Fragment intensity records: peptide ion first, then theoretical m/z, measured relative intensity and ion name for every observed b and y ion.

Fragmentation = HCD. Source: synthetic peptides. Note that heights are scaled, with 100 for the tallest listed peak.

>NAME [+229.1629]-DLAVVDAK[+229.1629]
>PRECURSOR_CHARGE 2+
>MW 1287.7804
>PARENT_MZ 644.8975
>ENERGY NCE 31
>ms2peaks
345.20; 30 (b1)
376.28; 13 (y1)
447.31; 100 (y2)
458.28; 26 (b2)
529.32; 40 (b3)
562.34; 24 (y3)
628.39; 44 (b4)
661.41; 40 (y4)
727.46; 20 (b5)
760.48; 25 (y5)
831.51; 27 (y6)
842.48; 82 (b6)
913.52; 9 (b7)
944.60; 20 (y7)
//

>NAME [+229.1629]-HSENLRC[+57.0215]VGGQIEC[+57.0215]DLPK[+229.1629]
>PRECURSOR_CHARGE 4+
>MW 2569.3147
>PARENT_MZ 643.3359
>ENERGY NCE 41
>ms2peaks
237.17; 18 (y2++)
349.18; 2 (b4++)
367.23; 7 (b1)
376.19; 1 (b7+++)
376.28; 28 (y1)
428.22; 1 (b9+++)
447.23; 1 (b10+++)
454.26; 2 (b2)
473.33; 100 (y2)
483.77; 4 (b6++)
489.92; 2 (b11+++)
563.78; 4 (b7++)
583.30; 3 (b3)
586.41; 6 (y3)
613.32; 4 (b8++)
641.83; 6 (b9++)
670.34; 16 (b10++)
697.35; 2 (b4)
701.44; 3 (y4)
734.37; 58 (b11++)
735.37; 15 (y17+++)
790.91; 8 (b12++)
810.43; 1 (b5)
855.43; 8 (b13++)
861.47; 3 (y5)
990.51; 1 (y6)
992.96; 11 (b15++)
//

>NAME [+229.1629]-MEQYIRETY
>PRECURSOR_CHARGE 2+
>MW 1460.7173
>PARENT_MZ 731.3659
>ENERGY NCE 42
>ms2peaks
182.08; 17 (y1)
283.13; 8 (y2)
361.21; 26 (b1)
490.25; 54 (b2)
525.78; 8 (b6++)
568.27; 9 (y4)
618.31; 100 (b3)
681.36; 6 (y5)
781.38; 46 (b4)
844.42; 4 (y6)
894.46; 12 (b5)
972.48; 7 (y7)
1101.52; 4 (y8)
//

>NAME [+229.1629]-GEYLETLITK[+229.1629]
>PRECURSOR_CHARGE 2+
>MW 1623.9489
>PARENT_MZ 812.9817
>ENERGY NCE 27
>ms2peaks
287.19; 13 (b1)
376.28; 73 (y1)
416.23; 75 (b2)
477.32; 100 (y2)
579.30; 40 (b3)
590.41; 59 (y3)
692.38; 44 (b4)
703.49; 29 (y4)
821.42; 69 (b5)
922.47; 38 (b6)
933.58; 37 (y6)
1035.56; 38 (b7)
1046.67; 22 (y7)
1148.64; 35 (b8)
1209.73; 18 (y8)
1249.69; 14 (b9)
//

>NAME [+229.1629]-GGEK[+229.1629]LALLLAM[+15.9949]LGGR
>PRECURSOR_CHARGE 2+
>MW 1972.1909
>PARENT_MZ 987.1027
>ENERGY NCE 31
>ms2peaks
175.12; 67 (y1)
287.19; 22 (b1)
289.16; 44 (y3)
344.21; 11 (b2)
402.25; 44 (y4)
473.26; 89 (b3)
549.28; 22 (y5)
564.36; 22 (b7++)
620.32; 44 (y6)
620.91; 44 (b8++)
677.45; 56 (b9++)
712.97; 89 (b10++)
733.40; 44 (y7)
750.98; 89 (y12++)
786.48; 78 (b11++)
815.50; 22 (y13++)
830.51; 89 (b4)
843.03; 44 (b12++)
844.01; 33 (y14++)
846.49; 33 (y8)
871.54; 33 (b13++)
900.05; 33 (b14++)
943.60; 89 (b5)
959.57; 67 (y9)
1014.63; 78 (b6)
1030.61; 67 (y10)
1127.72; 100 (b7)
1143.69; 44 (y11)
1240.80; 100 (b8)
1353.89; 89 (b9)
1424.92; 78 (b10)
1500.95; 33 (y12)
//

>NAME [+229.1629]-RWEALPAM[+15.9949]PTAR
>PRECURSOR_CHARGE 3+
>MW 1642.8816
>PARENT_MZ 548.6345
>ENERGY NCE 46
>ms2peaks
175.12; 53 (y1)
193.64; 12 (b1++)
222.63; 4 (y4++)
246.16; 14 (y2)
286.68; 5 (b2++)
347.20; 8 (y3)
351.20; 100 (b3++)
380.19; 1 (y7++)
386.27; 19 (b1)
386.72; 32 (b4++)
443.26; 35 (b5++)
444.26; 51 (y4)
491.79; 26 (b6++)
527.31; 53 (b7++)
572.35; 4 (b2)
591.29; 2 (y5)
662.33; 2 (y6)
701.39; 37 (b3)
759.38; 1 (y7)
772.43; 24 (b4)
885.51; 14 (b5)
982.57; 2 (b6)
1053.60; 3 (b7)
//

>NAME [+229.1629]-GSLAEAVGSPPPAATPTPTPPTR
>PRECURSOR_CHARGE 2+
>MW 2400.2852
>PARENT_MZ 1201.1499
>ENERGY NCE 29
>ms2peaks
175.12; 2 (y1)
287.19; 3 (b1)
373.22; 1 (y3)
374.22; 5 (b2)
470.27; 10 (y4)
487.31; 11 (b3)
558.34; 14 (b4)
652.35; 3 (y13++)
668.37; 7 (y6)
687.39; 32 (b5)
700.88; 5 (y14++)
758.42; 38 (b6)
857.49; 47 (b7)
866.47; 15 (y8)
914.51; 26 (b8)
967.52; 7 (y9)
1001.55; 81 (b9)
1038.56; 4 (y10)
1098.60; 3 (b10)
1109.59; 2 (y11)
1206.65; 7 (y12)
1303.70; 17 (y13)
1363.74; 3 (b13)
1400.75; 100 (y14)
1434.78; 3 (b14)
1487.79; 12 (y15)
1535.83; 6 (b15)
1544.81; 48 (y16)
1643.88; 14 (y17)
1714.91; 13 (y18)
1733.93; 2 (b17)
1843.95; 7 (y19)
1914.99; 4 (y20)
1932.03; 2 (b19)
//

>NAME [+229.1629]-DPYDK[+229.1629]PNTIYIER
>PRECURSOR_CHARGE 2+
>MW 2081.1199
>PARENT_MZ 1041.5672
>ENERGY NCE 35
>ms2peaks
175.12; 18 (y1)
304.16; 2 (y2)
345.20; 45 (b1)
417.25; 3 (y3)
580.31; 3 (y4)
605.31; 3 (b3)
681.90; 65 (y9++)
695.37; 4 (b8++)
720.34; 31 (b4)
751.92; 7 (b9++)
794.44; 2 (y6)
820.95; 3 (y11++)
833.45; 8 (b10++)
869.47; 100 (y12++)
889.99; 5 (b11++)
954.51; 2 (b12++)
1005.54; 17 (y8)
1077.60; 5 (b5)
1362.79; 27 (y9)
1737.94; 10 (y12)
//

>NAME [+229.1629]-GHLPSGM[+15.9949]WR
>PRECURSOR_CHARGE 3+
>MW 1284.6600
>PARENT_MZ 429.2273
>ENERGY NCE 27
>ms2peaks
175.12; 3 (y1)
212.63; 12 (b2++)
269.17; 7 (b3++)
287.19; 3 (b1)
317.70; 1 (b4++)
361.21; 2 (b5++)
375.17; 78 (y6++)
424.25; 100 (b2)
431.72; 2 (y7++)
537.33; 40 (b3)
565.26; 8 (y4)
652.29; 21 (y5)
749.34; 32 (y6)
//

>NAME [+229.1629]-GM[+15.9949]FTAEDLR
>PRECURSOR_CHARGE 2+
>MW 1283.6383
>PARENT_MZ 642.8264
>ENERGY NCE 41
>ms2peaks
175.12; 32 (y1)
287.19; 8 (b1)
288.20; 100 (y2)
403.23; 5 (y3)
434.23; 2 (b2)
581.30; 1 (b3)
603.31; 10 (y5)
682.34; 2 (b4)
704.36; 1 (y6)
851.43; 4 (y7)
882.42; 1 (b6)
997.45; 1 (b7)
998.46; 1 (y8)
//

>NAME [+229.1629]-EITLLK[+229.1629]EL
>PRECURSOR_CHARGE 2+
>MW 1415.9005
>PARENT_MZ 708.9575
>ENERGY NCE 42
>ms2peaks
359.21; 100 (b1)
472.30; 46 (b2)
573.34; 66 (b3)
578.89; 13 (b6++)
618.40; 37 (y3)
643.41; 16 (b7++)
686.43; 56 (b4)
731.49; 26 (y4)
799.51; 41 (b5)
844.57; 15 (y5)
945.62; 18 (y6)
1058.70; 9 (y7)
//

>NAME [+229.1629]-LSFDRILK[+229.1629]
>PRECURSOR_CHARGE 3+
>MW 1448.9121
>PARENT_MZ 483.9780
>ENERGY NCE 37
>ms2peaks
343.25; 19 (b1)
376.28; 100 (y1)
379.78; 93 (y4++)
424.75; 38 (b5++)
430.29; 25 (b2)
437.29; 5 (y5++)
481.29; 5 (b6++)
489.36; 97 (y2)
537.83; 11 (b7++)
554.34; 29 (y7++)
577.35; 24 (b3)
602.44; 35 (y3)
692.38; 51 (b4)
//

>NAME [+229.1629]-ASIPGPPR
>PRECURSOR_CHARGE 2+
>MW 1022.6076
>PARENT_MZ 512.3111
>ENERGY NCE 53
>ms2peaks
175.12; 20 (y1)
272.17; 8 (y2)
301.21; 44 (b1)
369.22; 10 (y3)
388.24; 100 (b2)
426.25; 7 (y4)
501.32; 67 (b3)
523.30; 22 (y5)
598.38; 7 (b4)
636.38; 2 (y6)
655.40; 22 (b5)
723.41; 2 (y7)
//

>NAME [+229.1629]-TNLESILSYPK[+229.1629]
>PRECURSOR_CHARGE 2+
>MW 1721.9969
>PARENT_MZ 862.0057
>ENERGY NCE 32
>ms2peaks
331.22; 10 (b1)
376.28; 17 (y1)
445.26; 9 (b2)
473.33; 100 (y2)
558.34; 11 (b3)
636.39; 17 (y3)
687.39; 27 (b4)
723.42; 28 (y4)
774.42; 19 (b5)
836.51; 25 (y5)
887.50; 29 (b6)
949.59; 8 (y6)
1000.59; 28 (b7)
1036.62; 17 (y7)
1087.62; 24 (b8)
1165.67; 11 (y8)
1250.68; 13 (b9)
1278.75; 4 (y9)
1392.79; 6 (y10)
//